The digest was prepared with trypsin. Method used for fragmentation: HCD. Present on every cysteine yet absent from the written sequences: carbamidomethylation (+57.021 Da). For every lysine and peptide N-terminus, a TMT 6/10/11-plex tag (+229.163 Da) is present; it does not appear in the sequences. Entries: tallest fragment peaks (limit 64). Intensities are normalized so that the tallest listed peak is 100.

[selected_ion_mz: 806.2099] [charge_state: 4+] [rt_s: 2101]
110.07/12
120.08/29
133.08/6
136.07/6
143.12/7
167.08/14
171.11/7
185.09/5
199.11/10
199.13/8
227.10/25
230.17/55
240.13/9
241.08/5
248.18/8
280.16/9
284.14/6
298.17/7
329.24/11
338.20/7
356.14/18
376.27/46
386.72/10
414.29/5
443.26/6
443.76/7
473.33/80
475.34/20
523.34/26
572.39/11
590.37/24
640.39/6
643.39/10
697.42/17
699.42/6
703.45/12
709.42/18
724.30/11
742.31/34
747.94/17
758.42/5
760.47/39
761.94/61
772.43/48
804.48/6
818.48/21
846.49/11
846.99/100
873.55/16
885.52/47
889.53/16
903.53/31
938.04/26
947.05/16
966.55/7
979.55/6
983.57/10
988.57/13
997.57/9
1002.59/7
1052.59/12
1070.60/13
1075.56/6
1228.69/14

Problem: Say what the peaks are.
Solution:
m/z 475.34: y2+
m/z 590.37: y3+
m/z 703.45: y4+
m/z 760.47: y5+
m/z 873.55: y6+
m/z 1002.59: y7+
m/z 1228.69: y9+
m/z 329.24: b1+
m/z 699.42: b4+
m/z 640.39: b9++
m/z 697.42: b10++
m/z 761.94: b11++
m/z 818.48: b12++
m/z 846.99: b13++
m/z 903.53: b14++
m/z 947.05: b15++
m/z 997.57: b16++
m/z 938.04: b15-H2O++
m/z 988.57: b16-H2O++
m/z 356.14: int(PEE)
m/z 643.39: int(GLDK)
m/z 230.17: whole tag

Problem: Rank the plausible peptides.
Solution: VIQELRPTLNELGISTPEELGLDKV
ID confidence: 0.99
Also possible: none

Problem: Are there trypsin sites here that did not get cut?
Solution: missed=1; after K24.

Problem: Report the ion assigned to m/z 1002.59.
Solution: Ion: y7+. m/z: 1002.59. Corresponds to the last 7 residues (ELGLDKV), charge 1+.

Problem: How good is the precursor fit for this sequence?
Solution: Theoretical m/z 806.2154; mass error -6.8 ppm.